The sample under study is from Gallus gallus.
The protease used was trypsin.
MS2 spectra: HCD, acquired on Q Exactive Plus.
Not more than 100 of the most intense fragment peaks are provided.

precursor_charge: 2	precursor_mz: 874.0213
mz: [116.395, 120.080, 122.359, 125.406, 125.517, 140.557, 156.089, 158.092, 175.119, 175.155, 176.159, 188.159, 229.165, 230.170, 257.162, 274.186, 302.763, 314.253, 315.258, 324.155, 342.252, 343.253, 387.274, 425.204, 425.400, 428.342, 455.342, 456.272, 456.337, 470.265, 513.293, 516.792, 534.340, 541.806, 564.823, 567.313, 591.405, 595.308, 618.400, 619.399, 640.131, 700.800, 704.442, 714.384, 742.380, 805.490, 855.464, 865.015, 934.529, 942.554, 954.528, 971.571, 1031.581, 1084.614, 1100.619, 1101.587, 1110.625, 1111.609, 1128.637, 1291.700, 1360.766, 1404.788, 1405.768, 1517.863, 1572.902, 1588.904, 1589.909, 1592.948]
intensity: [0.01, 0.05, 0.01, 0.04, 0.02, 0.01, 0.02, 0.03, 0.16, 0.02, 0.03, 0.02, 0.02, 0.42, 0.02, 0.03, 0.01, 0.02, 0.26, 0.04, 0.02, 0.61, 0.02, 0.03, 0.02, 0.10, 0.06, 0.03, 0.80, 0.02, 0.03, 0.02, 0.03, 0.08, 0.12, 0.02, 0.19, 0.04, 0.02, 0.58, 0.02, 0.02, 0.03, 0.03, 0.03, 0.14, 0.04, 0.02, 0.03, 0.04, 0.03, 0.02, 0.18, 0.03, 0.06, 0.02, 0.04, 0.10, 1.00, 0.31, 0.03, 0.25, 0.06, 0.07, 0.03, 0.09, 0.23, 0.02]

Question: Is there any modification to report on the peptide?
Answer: Yes, specifically a TMT 6/10/11-plex tag on the N-terminus.

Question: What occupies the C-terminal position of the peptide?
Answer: R (arginine).

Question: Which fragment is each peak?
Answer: y1 +R (175.119) | y2 +V (274.186) | y3 +L (387.274) | y4 +F (534.340) | y6 +GL (704.442) | y7 +T (805.490) | y8 +E (934.529) | y9 +P (1031.581) | y10 +P (1128.637) | y10++ (564.823) | y11 +Y (1291.700) | y12 +L (1404.788) | b1 +[TMT6plex]-L (343.253) | b2 +L (456.337) | b3 +Y (619.399) | b6 +PPE (942.554) | b8 +TG (1100.619) | b10 +LF (1360.766) | b12 +LV (1572.902) | y1-NH3 (158.092) | y2-NH3 (257.162) | y10-H2O (1110.625) | y10-NH3 (1111.609) | a1 (315.258) | a2 (428.342) | a3 (591.405) | parent-H2O++ (865.015) | int(PPE) (324.155) | int(PPET) (425.204) | int(PPETGL) (595.308) | immonium F (120.080) | cleaved tag (230.170)

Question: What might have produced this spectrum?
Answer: [TMT6plex]-LLYPPETGLFLVR 99%

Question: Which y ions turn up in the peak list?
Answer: y1, y2, y3, y4, y6, y7, y8, y9, y10, y11 and y12.

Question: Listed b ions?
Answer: b1, b2, b3, b6, b8, b10 and b12.

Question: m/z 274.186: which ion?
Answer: It is y2 at m/z 274.186: the last 2 residues (VR), charge 1+.

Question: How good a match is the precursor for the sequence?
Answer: The m/z calculates to 874.0214, so the error is -0.1 ppm.